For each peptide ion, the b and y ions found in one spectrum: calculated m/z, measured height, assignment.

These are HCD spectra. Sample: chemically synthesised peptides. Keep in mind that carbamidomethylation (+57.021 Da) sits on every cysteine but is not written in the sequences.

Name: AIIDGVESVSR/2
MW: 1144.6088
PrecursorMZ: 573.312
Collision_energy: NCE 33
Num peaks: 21
175.119 65 y1+
185.128 786 b2+
262.151 68 y2+
289.151 2 y5++
298.213 63 b3+
338.685 2 y6++
361.219 47 y3+
367.196 13 y7++
413.239 28 b4+
424.709 3 y8++
448.251 275 y4+
470.261 16 b5+
481.251 33 y9++
537.793 2 y10++
569.329 5 b6+
577.294 515 y5+
676.362 112 y6+
733.384 759 y7+
848.411 999 y8+
961.495 678 y9+
1074.579 4 y10+

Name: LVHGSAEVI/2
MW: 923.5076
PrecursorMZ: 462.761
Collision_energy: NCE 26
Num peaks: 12
132.102 525 y1+
213.160 3 b2+
231.170 141 y2+
347.680 79 b7++
350.219 51 b3+
397.214 38 b8++
407.240 20 b4+
494.272 32 b5+
565.309 69 b6+
694.352 999 b7+
712.362 4 y7+
793.420 636 b8+

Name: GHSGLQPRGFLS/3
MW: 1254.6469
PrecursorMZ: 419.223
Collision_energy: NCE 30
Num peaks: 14
106.050 935 y1+
110.071 140 imm. H
195.088 999 b2+
219.134 65 y2+
282.120 183 b3+
339.141 110 b4+
445.733 163 b9++
452.225 191 b5+
519.267 570 b10++
531.291 28 y10++
575.809 91 b11++
580.284 48 b6+
676.378 300 y6+
1037.528 61 b10+